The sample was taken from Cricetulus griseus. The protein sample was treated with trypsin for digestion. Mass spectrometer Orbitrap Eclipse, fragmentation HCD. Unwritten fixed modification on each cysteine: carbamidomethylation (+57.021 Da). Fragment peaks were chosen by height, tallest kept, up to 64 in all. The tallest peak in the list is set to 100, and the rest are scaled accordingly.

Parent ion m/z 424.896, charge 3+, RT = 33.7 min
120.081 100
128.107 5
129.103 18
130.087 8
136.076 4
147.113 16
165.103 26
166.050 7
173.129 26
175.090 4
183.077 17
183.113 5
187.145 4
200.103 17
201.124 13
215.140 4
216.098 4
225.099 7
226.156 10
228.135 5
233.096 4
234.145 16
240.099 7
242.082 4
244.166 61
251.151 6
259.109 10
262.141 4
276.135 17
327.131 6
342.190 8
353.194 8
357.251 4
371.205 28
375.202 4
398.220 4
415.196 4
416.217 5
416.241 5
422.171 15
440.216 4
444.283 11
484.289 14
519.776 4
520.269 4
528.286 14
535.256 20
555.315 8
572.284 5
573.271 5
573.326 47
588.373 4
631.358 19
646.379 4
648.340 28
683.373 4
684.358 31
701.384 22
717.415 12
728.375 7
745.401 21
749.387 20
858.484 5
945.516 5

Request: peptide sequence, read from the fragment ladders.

The uncharged mass of the precursor at m/z 424.896 (3+) is 1271.666 Da.

Starting from water plus a proton (19.018), the y series reads from the C-terminus:
y1 147.113: +128.095 = K
y2 234.145: +87.032 = S
y3 371.205: +137.060 = H
y4 484.289: +113.084 = L/I
y5 631.358: +147.069 = F
y6 745.401: +114.043 = N
y7 858.484: +113.083 = L/I
y8 945.516: +87.032 = S
From the end of the y ladder to the whole peptide (MH+): 327.16 = a gap, not read here

b ladder (N-terminus first), start = proton (1.007):
b2 200.103: +199.096 = possibly A + Q (order not shown)
b4 415.196: +215.093 = possibly N + T, or Q + S (order not shown)

The complement of y 945.516 lies 128.06 from b 200.103: Q

So far the sequence reads [199.096]QSLNFLHSK, with masses in place of the unread parts. L stands for leucine or isoleucine, which have the same mass.

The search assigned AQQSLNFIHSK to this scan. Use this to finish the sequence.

199.096 Da is AQ, whose residues add up to 199.096.
Calculated mass 1271.662 Da; observed 1271.666 Da.

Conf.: confident, 99%
Peak annotations: {"147.113": "y1", "234.145": "y2", "371.205": "y3", "484.289": "y4", "631.358": "y5", "745.401": "y6", "858.484": "y7", "945.516": "y8", "200.103": "b2", "415.196": "b4", "520.269": "b9^2+", "129.103": "y1-H2O", "130.087": "y1-NH3", "353.194": "y3-H2O", "728.375": "y6-NH3", "183.077": "b2-NH3", "375.202": "LNF internal", "398.220": "FIH internal", "120.081": "F immonium"}
Looks chimeric with: FQESLPK/2 at m/z 424.73, with y2 244.166, b2 276.135, y3 357.251, y4 444.283, y5 573.326, y6 701.384